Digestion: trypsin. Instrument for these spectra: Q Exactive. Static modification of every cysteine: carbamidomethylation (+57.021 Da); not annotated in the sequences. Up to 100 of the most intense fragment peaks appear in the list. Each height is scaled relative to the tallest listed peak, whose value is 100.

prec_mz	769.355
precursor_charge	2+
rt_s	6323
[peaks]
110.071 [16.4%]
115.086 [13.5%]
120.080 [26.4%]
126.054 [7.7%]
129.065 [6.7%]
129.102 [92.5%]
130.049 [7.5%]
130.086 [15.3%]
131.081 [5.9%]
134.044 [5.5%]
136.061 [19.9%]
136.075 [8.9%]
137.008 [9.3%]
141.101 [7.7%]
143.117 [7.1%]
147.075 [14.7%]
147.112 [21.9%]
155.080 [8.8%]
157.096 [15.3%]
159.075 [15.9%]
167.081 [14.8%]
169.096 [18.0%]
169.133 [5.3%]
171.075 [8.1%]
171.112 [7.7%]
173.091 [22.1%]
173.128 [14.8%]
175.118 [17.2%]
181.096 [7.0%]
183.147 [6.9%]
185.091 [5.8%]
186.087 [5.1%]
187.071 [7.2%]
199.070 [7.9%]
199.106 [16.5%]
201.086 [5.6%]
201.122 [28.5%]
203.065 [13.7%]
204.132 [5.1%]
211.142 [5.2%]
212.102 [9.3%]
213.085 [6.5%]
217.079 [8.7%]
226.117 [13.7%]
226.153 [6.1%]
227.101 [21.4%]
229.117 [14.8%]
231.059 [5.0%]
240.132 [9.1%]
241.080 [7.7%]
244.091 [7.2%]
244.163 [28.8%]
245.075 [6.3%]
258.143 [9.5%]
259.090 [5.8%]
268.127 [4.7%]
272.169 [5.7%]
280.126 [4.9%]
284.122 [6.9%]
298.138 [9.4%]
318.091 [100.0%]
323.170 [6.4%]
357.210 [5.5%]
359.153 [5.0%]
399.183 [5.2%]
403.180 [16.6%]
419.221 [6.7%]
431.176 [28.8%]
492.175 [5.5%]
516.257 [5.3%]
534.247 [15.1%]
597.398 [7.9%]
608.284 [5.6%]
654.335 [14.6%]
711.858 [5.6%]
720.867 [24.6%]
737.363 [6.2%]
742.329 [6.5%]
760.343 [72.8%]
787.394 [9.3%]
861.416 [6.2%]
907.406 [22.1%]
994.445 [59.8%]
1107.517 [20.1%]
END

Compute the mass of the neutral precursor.
1536.695 Da; that is (m/z − 1.00728) times 2.

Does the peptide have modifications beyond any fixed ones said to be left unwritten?
The answer is no.

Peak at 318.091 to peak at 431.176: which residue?
That is a gap of 113.085, so it matches leucine or isoleucine (L/I) (residue mass 113.084).

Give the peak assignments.
147.11 → y1 +K
204.13 → y2 +G
419.22 → y4 +QS
534.25 → y5 +D
760.34 → y7 +PE
907.41 → y8 +F
994.45 → y9 +S
1107.52 → y10 +I
203.07 → b2 +SD
318.09 → b3 +D
431.18 → b4 +L
129.10 → y1-H2O
130.09 → y1-NH3
742.33 → y7-H2O
403.18 → a4
120.08 → F immonium

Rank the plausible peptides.
SDDLISFPEDQSGK (99%)

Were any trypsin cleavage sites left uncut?
Zero missed sites.

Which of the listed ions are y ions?
y1, y2, y4, y5, y7, y8, y9 and y10.